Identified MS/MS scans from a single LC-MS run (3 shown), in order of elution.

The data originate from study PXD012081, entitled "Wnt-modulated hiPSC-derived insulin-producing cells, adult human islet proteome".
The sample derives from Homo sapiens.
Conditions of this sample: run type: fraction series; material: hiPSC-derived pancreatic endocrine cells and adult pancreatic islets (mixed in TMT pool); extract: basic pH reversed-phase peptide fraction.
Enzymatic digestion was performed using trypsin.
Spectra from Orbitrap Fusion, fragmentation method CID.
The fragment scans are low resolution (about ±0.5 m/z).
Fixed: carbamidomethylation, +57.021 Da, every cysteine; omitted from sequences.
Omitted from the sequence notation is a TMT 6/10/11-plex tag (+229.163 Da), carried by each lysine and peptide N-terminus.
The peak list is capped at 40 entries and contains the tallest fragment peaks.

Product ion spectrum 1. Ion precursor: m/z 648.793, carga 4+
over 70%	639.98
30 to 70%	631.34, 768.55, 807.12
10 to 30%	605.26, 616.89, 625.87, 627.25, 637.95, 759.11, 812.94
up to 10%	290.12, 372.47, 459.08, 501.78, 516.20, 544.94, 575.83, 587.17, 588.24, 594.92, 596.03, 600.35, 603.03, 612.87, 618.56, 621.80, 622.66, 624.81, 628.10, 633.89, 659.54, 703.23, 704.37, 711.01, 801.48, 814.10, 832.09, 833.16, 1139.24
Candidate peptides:
#1 AGTEDEEEEEEGRRETPEDR (0.95)
Formula: C99[13C]4H163N30[15N]O47
Backbone bonds with an ion: 5 of 19
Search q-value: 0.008
Taxon: Homo sapiens
Precursor neutral mass: 2591.143 Da
Matched peaks:
| m/z | ion |
|---|---|
| 290.12 | y2 |
| 516.20 | y4 |
| 501.78 | y12³⁺ |
| 588.24 | b4 |
| 703.23 | b5 |
| 768.55 | b18³⁺ |
| 807.12 | b19³⁺ or y13-H2O²⁺ |
| 704.37 | b5+i |

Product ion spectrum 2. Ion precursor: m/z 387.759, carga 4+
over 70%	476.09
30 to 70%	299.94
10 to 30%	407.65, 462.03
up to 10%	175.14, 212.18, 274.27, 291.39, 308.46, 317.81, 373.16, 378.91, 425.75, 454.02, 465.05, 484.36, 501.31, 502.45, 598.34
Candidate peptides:
#1 LLKHPNIVR (0.90)
Formula: C66[13C]8H128N18[15N]2O15
Backbone bonds with an ion: 5 of 8
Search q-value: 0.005
Precursor neutral mass: 1547.007 Da
Matched peaks:
| m/z | ion |
|---|---|
| 175.14 | y1 |
| 274.27 | y2 |
| 501.31 | y4 |
| 598.34 | y5 |
| 299.94 | y5²⁺ |
| 407.65 | b3²⁺ |
| 476.09 | b4²⁺ |
| 502.45 | y4+i |

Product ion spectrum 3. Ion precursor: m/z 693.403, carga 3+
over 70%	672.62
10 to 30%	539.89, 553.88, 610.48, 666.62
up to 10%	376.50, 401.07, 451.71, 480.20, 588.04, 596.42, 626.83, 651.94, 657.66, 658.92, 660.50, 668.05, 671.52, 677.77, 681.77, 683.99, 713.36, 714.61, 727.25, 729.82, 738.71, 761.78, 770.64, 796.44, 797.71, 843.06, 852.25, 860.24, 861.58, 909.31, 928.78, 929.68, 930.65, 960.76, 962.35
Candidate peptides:
#1 KVNTGFLM[Oxidation]SSYK (0.90)
Formula: C86[13C]12H159N18[15N]3O25S
Backbone bonds with an ion: 4 of 11
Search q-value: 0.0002
Taxon: Homo sapiens
Precursor neutral mass: 2077.187 Da
Matched peaks:
| m/z | ion |
|---|---|
| 376.50 | y1 |
| 713.36 | y4 |
| 727.25 | b9²⁺ |
| 770.64 | b10²⁺ |
| 843.06 | b11-H2O²⁺ |
| 930.65 | a5 |